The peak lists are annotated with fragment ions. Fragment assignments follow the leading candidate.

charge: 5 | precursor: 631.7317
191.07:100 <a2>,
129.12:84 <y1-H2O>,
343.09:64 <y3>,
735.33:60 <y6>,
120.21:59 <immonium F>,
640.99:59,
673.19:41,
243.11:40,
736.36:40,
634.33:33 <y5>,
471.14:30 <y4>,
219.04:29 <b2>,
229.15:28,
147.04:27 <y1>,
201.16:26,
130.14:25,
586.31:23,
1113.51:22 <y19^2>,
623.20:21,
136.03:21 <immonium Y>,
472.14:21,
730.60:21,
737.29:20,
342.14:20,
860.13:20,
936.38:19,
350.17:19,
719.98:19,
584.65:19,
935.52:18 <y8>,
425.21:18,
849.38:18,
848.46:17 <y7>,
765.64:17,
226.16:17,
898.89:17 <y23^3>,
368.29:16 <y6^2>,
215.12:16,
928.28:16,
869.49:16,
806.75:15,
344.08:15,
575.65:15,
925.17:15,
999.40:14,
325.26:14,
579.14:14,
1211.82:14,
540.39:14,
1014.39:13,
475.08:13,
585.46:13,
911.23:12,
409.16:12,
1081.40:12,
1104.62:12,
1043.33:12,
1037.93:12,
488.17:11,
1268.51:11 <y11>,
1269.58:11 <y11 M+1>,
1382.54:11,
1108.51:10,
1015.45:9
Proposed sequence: AFNQVEIKPEM(+15.99)IGHYLGEFSITYKPVK
Match confidence: confident
Calculated monoisotopic mass: 3153.6209 Da | Stretches of unproven order: A1-F2, N3-Q4, V5-K8, P9-L16, G17-F19, P25-V26

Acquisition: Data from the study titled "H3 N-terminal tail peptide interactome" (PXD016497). Taxon: Xenopus laevis. Recorded for this sample: material: egg extract; extract: biotinylated H3.3 N-terminal tail peptide pull-down, streptavidin beads. Digestion of the proteins employed trypsin. MS/MS on Orbitrap Fusion, fragmentation by HCD. Low-resolution MS/MS; allow 0.5 m/z on fragment masses.